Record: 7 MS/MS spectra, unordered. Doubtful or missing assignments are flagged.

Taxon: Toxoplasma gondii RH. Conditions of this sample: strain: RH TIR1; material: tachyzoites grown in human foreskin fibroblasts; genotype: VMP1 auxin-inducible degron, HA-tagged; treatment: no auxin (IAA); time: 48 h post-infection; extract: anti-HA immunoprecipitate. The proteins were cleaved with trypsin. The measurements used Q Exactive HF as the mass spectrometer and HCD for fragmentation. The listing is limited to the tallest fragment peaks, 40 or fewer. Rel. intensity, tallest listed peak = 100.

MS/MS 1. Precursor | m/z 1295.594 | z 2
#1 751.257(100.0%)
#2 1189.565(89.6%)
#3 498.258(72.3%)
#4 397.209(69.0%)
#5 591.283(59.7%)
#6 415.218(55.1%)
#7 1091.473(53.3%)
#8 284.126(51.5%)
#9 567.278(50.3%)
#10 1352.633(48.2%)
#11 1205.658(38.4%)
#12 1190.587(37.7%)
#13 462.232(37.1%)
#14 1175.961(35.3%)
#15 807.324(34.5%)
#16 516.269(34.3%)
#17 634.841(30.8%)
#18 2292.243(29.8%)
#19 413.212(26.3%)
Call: [Formyl]-SVSLTC[Carbamidomethyl]MINGFYPSDISVEWEK, 40%
Observed mass: 2589.173 Da
Marked peaks:
1189.565 y10
498.258 b5-H2O
397.209 b4-H2O
591.283 y4
415.218 b4
1091.473 b10
284.126 b3-H2O
1352.633 y11
462.232 y3
807.324 b7
516.269 b5

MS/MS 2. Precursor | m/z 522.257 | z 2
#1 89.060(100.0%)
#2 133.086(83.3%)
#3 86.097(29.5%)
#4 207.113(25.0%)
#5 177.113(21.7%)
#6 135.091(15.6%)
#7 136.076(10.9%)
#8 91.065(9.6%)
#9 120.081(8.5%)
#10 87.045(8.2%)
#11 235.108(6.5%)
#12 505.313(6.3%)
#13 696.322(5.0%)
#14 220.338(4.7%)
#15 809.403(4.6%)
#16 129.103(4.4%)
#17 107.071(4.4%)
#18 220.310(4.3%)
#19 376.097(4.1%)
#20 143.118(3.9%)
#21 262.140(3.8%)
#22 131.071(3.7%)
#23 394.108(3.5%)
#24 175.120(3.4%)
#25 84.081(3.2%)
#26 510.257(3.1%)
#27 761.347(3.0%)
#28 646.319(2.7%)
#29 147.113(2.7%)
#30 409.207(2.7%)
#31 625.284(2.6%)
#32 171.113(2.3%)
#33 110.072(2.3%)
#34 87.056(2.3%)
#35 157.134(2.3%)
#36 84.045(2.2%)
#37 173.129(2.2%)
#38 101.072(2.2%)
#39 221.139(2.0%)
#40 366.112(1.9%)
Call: SFIADTFDK, 98%
Bonds covered: 7 of 8 | Observed mass: 1042.499 Da | Peptide ends: one end was not made by the enzyme
Marked peaks:
86.097 imm. L/I
207.113 a2
120.081 imm. F
235.108 b2
696.322 y6
809.403 y7
129.103 y1-H2O
262.140 y2
84.081 imm. K-NH3
510.257 y4
147.113 y1
409.207 y3
625.284 y5

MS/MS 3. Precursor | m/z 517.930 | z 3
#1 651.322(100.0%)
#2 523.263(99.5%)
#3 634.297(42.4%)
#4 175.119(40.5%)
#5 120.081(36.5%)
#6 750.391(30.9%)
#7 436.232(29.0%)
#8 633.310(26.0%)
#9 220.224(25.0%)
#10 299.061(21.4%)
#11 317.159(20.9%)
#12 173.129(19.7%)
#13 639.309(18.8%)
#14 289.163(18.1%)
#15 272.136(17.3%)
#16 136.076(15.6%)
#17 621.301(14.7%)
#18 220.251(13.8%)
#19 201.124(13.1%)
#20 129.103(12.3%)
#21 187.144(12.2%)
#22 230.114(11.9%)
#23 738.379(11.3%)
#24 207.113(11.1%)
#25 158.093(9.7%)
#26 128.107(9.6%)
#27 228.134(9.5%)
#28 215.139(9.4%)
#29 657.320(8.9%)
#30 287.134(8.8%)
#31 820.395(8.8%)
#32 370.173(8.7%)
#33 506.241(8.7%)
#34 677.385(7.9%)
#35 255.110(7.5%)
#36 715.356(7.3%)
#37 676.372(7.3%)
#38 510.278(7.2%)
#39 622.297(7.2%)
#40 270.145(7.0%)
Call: VTQGTTS[Formyl]VVQSFNR, 30% or VTQGTT[Formyl]SVVQSFNR, 25% or VTQGT[Formyl]TSVVQSFNR, 25% or [Formyl]-VTQGTTSVVQSFNR, 5%
Observed mass: 1550.768 Da
Marked peaks under the best match:
651.322 y5
523.263 y4
634.297 y5-NH3
175.119 y1
120.081 imm. F
750.391 y6
436.232 y3
633.310 y5-H2O
317.159 y5-H2O++
173.129 a2
289.163 y2
272.136 y2-NH3
201.124 b2
230.114 int TQ
158.093 y1-NH3
228.134 int VQ
287.134 int TQG
506.241 y4-NH3

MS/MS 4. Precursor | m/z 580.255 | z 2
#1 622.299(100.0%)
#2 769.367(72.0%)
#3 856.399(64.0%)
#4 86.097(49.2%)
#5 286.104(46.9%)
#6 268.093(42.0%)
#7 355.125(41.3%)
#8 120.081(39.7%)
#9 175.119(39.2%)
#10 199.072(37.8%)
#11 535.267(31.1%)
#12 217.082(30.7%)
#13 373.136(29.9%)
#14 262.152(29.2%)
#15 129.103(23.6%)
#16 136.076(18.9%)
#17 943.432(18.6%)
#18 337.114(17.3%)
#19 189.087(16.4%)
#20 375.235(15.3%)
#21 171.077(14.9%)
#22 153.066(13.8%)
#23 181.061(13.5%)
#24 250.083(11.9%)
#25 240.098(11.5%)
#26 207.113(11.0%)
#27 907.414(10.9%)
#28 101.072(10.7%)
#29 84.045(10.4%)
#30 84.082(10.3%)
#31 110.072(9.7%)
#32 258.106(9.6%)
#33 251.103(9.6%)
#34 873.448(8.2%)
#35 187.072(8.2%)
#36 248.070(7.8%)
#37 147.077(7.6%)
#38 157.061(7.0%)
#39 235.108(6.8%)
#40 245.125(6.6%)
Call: [Formyl]-STSSFSC[Carbamidomethyl]LSR, 80% or S[Formyl]TSSFSC[Carbamidomethyl]LSR, 5% or ST[Formyl]SSFSC[Carbamidomethyl]LSR, 5%
Observed mass: 1158.495 Da
Marked peaks under the best match:
622.299 y5
769.367 y6
856.399 y7
86.097 imm. L/I
286.104 b3-H2O
120.081 imm. F
175.119 y1
199.072 b2-H2O
535.267 y4
217.082 b2
373.136 b4-H2O
262.152 y2
943.432 y8
189.087 a2
375.235 y3
207.113 int SF-CO
248.070 int SC[Carbamidomethyl]
235.108 int SF
245.125 y2-NH3

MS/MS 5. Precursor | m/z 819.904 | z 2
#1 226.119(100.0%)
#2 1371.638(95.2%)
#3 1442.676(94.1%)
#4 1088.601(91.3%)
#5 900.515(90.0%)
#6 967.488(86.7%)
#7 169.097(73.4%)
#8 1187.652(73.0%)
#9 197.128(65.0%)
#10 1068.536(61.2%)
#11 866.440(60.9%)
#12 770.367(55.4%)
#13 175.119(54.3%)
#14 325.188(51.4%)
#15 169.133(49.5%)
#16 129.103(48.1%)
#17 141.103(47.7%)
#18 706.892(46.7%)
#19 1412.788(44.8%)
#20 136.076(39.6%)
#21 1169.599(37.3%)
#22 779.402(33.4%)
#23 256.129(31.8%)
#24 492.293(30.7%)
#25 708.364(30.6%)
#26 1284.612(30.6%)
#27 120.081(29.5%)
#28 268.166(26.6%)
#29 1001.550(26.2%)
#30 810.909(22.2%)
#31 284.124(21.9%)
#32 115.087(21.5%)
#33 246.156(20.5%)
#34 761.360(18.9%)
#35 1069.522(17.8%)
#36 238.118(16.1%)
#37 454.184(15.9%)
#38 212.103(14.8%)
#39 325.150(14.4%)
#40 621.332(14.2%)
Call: VPASS[Formyl]TTTSASEGIFR, 80%
Observed mass: 1637.793 Da
Marked peaks:
1371.638 y13
1442.676 y14
967.488 y9
169.097 int PA
197.128 b2
1068.536 y10
866.440 y8
770.367 y15++
175.119 y1
169.133 a2
141.103 int PA-CO
1169.599 y11
779.402 y7
256.129 int PAS
492.293 y4
708.364 y6
1284.612 y12
120.081 imm. F
268.166 b3
810.909 p-H2O++
761.360 y15-H2O++
238.118 int PAS-H2O
621.332 y5

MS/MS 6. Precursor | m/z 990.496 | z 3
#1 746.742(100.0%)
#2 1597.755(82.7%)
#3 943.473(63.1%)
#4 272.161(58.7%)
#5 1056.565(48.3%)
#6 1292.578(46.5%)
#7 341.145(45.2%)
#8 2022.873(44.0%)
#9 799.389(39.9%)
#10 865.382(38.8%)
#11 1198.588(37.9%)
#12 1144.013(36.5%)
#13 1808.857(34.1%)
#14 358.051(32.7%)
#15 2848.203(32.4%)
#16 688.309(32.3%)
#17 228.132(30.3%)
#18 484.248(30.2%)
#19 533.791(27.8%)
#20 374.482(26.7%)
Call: SLAATEGASDEKPIPSPMELGVTMSHGVR via the M+2 peak, 60%
Observed mass: 2968.466 Da (M+2 peak)
Marked peaks:
1597.755 y15
943.473 y9
272.161 b3
1056.565 y10
799.389 y15++
1198.588 b24-NH3++

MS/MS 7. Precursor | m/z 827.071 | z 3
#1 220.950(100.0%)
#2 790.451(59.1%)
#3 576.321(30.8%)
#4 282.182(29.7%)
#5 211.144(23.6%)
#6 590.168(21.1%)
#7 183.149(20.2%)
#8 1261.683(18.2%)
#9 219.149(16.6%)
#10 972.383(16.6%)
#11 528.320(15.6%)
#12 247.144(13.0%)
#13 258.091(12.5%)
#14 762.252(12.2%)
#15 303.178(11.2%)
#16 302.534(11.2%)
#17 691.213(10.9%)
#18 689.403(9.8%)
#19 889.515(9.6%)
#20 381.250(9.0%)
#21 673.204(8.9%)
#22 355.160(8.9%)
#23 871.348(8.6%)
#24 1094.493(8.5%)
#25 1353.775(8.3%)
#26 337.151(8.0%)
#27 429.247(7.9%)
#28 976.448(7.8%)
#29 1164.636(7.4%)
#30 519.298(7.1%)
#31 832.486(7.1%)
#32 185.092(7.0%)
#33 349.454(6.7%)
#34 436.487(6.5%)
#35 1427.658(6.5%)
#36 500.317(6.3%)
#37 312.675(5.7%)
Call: VFPLAPC[Carbamidomethyl]C[Carbamidomethyl]GDTPSSTVTLGC[Carbamidomethyl]LVK, 90%
Bonds covered: 9 of 22 | Observed mass: 2478.191 Da | Peptide ends: one end was not made by the enzyme
Marked peaks:
790.451 y7
576.321 y5
282.182 int PLA
590.168 int PC[Carbamidomethyl]C[Carbamidomethyl]GD
1261.683 y12
219.149 a2
528.320 b5
247.144 b2
689.403 y6
889.515 y8
429.247 int FPLA
976.448 y18++
1164.636 y11
519.298 y4